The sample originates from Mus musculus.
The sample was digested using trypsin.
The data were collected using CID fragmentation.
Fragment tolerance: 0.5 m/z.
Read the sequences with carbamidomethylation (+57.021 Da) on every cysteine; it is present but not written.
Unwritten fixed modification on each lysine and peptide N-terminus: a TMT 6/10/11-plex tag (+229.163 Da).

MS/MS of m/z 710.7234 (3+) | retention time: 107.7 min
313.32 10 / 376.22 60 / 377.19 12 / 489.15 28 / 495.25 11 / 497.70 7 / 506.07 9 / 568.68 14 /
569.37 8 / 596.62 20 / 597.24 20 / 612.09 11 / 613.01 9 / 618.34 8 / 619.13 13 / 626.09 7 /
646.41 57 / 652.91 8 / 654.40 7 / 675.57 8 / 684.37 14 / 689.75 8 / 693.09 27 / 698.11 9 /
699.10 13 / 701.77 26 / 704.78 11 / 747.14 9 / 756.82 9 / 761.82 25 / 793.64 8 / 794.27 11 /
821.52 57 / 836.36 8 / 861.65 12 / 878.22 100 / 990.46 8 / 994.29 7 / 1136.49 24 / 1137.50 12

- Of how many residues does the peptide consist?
  Its length is 14 residues.

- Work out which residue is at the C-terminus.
  Lysine, symbol K.

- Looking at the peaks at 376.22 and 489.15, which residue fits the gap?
  gap=112.93; residue=leucine or isoleucine (L/I); residue mass=113.08

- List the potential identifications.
  LLSFADLFSCEELK
Confidence in the match: 0.99

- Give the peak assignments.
  - 376.22: y1
- 377.19: y1 M+1
- 489.15: y2
- 495.25: b7(2+)
- 497.70: y6(2+)
- 568.68: b8(2+)
- 612.09: b9(2+)
- 618.34: y3
- 704.78: p-18(3+)
- 747.14: y4
- 756.82: b11(2+)
- 794.27: y11(2+)
- 821.52: b12(2+)
- 878.22: b13(2+)
- 994.29: y6
- 1136.49: b8
- 1137.50: b8 M+1

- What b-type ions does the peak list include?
  b7, b8, b9, b11, b12 and b13.

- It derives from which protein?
  Kelch repeat and BTB domain-containing protein 2 (Kbtbd2, G3X9X1), residues 136 to 149.

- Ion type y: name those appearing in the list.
  y1, y2, y3, y4, y6 and y11.